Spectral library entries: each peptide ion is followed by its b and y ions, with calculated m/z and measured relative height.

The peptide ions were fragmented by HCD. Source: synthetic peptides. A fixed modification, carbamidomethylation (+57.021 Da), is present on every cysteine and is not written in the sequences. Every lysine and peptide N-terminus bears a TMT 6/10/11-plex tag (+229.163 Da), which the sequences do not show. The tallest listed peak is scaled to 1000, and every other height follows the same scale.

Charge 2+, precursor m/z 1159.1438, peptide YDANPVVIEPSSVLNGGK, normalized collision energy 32
376.276|130 [y1]
393.234|150 [b1]
433.297|110 [y2]
490.319|330 [y3]
508.260|580 [b2]
579.298|310 [b3]
604.362|240 [y4]
693.341|1000 [b4]
717.446|190 [y5]
790.393|160 [b5]
816.514|60 [y6]
889.462|500 [b6]
903.546|90 [y7]
988.530|510 [b7]
1087.631|700 [y9]
1101.614|340 [b8]
1216.673|300 [y10]
1230.657|300 [b9]
1329.758|210 [y11]
1428.826|100 [y12]
1624.947|90 [y14]

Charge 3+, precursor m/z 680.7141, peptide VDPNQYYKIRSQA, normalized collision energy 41
329.239|190 [b1]
444.266|1000 [b2]
461.247|60 [y4]
466.298|10 [y6 2+]
541.318|50 [b3]
547.830|20 [y7 2+]
574.331|60 [y5]
629.361|20 [y8 2+]
655.361|130 [b4]
693.391|40 [y9 2+]
733.906|40 [b8 2+]
750.412|30 [y10 2+]
783.420|80 [b5]
798.938|360 [y11 2+]
856.452|30 [y12 2+]
931.589|40 [y6]
946.483|30 [b6]
1094.652|50 [y7]
1257.715|40 [y8]
1385.774|20 [y9]

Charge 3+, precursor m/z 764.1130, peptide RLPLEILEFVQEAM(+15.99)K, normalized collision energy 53
193.639|60 [b1 2+]
250.181|20 [b2 2+]
298.708|60 [b3 2+]
355.250|110 [b4 2+]
376.276|320 [y1]
386.271|300 [b1]
419.771|1000 [b5 2+]
476.313|220 [b6 2+]
499.355|60 [b2]
523.311|20 [y2]
532.855|130 [b7 2+]
594.348|20 [y3]
596.408|10 [b3]
597.376|90 [b8 2+]
709.492|50 [b4]
838.535|310 [b5]
951.619|60 [b6]
1064.703|20 [b7]
1193.745|30 [b8]

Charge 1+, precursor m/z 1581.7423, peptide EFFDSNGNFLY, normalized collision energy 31
359.213|280 [b1]
506.281|260 [b2]
653.350|190 [b3]
768.377|1000 [b4]
855.409|160 [b5]
969.452|270 [b6]
1026.473|240 [b7]
1140.516|660 [b8]
1287.584|450 [b9]
1400.668|280 [b10]